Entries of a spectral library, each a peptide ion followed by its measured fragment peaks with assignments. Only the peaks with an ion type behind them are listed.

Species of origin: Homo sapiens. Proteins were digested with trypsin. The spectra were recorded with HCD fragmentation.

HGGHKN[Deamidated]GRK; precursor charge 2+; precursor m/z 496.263
110.0718 : 100 imm H, 195.0877 : 67 b2+, 475.2623 : 51 y4+, 360.2351 : 38 y3+, 252.1094 : 17 b3+,
389.1681 : 17 b4+, 517.2646 : 16 b5+, 234.0990 : 14 b3-H2O+, 854.4557 : 13 y8+, 797.4391 : 13 y7+,
603.3610 : 12 y5+, 457.2542 : 11 y4-H2O+, 361.1731 : 10 a4+, 167.0934 : 6 a2+, 266.1606 : 5 internal-HK,
614.2824 : 5 b6-H2O+, 632.2919 : 5 b6+, 129.1022 : 5 y1-H2O+, 84.0818 : 5 imm K-NH3
Probability: 99%

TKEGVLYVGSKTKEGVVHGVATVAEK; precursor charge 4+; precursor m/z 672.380
129.1028 : 100 y1-H2O+, 819.7850 : 91 y24+++, 777.1032 : 56 y23+++ isotope, 774.4373 : 38 y8+, 456.2520 : 38 y9++,
230.1508 : 37 b2+, 899.5037 : 36 y18++ isotope, 776.7734 : 31 y23+++, 668.1248 : 30 precursor-NH3++++, 286.1404 : 29 internal-EGV,
898.9978 : 27 y18++, 647.6166 : 23 y25++++ 2nd isotope, 647.3662 : 20 y25++++ isotope, 911.5052 : 20 y9+, 618.3463 : 18 y6+,
724.7382 : 16 y21+++, 147.1129 : 16 y1+, 948.5402 : 15 y19++, 668.3735 : 15 precursor-NH3++++ isotope, 647.1144 : 14 y25++++,
687.3777 : 14 y20+++ isotope, 187.0719 : 14 internal-EG, 762.9248 : 13 y15++, 1030.0675 : 13 y20++, 638.6919 : 13 b18+++ isotope,
583.8315 : 12 y12++, 359.1929 : 12 b3+, 212.1397 : 11 b2-H2O+, 632.6904 : 11 y19+++, 717.4156 : 11 y7+,
687.0465 : 10 y20+++, 276.1560 : 6 y2+, 638.3541 : 6 b18+++, 667.8690 : 6 precursor-H2O++++, 791.4349 : 6 b7+,
347.1925 : 5 y3+, 258.1461 : 5 b5++, 505.7858 : 5 y10++, 547.3079 : 5 y5+, 268.1300 : 5 internal-EGV-H2O,
130.0862 : 5 y1-NH3+, 136.0757 : 4 imm Y
Probability: 99%

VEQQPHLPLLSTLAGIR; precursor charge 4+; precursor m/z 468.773
416.2625 : 100 y4+, 345.2252 : 61 y3+, 529.3474 : 25 y5+, 201.1239 : 19 a2+, 229.1186 : 18 b2+,
175.1194 : 16 y1+, 187.1448 : 7 internal-TL-CO, 240.0983 : 7 internal-EQ-H2O, 630.3969 : 7 y6+, 717.4330 : 6 y7+,
211.1447 : 6 internal-LP, 1042.5630 : 6 b9+, 671.4260 : 5 internal-PHLPLL, 235.1191 : 5 internal-PH, 183.1496 : 4 internal-LP-CO,
257.1246 : 4 internal-QQ, 157.1336 : 4 internal-LA-CO, 485.2348 : 4 b4+, 399.2354 : 4 y4-NH3+, 357.1770 : 4 b3+,
288.2039 : 3 y2+, 324.2295 : 2 internal-LPL, 215.1388 : 2 internal-TL, 1155.6548 : 2 b10+, 558.3393 : 2 internal-PHLPL,
348.2032 : 2 internal-PHL, 158.0924 : 2 y1-NH3+, 398.2506 : 2 y4-H2O+, 129.0660 : 2 internal-AG, 258.1078 : 1 internal-EQ,
185.1282 : 1 internal-LA
Probability: 99%